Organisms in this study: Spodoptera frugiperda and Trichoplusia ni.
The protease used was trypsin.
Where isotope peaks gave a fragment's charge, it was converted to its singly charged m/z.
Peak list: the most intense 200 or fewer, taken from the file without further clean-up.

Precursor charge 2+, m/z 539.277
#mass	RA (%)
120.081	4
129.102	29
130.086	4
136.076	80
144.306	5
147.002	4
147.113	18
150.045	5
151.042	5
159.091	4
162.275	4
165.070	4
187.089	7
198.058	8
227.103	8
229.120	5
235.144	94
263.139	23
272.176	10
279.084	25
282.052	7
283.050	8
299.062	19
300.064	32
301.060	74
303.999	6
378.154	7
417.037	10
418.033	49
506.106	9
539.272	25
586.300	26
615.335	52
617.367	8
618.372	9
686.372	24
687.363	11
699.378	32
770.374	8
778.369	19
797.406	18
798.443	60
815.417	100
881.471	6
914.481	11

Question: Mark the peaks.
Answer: 129.10 -> y1-H2O, 130.09 -> y1-NH3, 136.08 -> imm(Y), 147.11 -> y1, 227.10 -> internal-PE, 229.12 -> internal-VE, 235.14 -> a2, 263.14 -> b2, 615.34 -> y5, 686.37 -> y6, 797.41 -> y7-H2O, 815.42 -> y7, 914.48 -> y8

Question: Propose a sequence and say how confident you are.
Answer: YVEAPEIEK (prob. 99%)

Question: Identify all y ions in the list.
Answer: y1, y5, y6, y7 and y8.

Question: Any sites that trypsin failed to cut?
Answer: The peptide contains none.

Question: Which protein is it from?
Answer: SFRICE_030782 (LOC118275449, A0A2H1X1V2, Spodoptera frugiperda), residues 153 to 161 (shared; other genes: 1).

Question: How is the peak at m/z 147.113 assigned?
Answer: Assignment for m/z 147.113: y1, i.e. the last residue (K), charge 1+.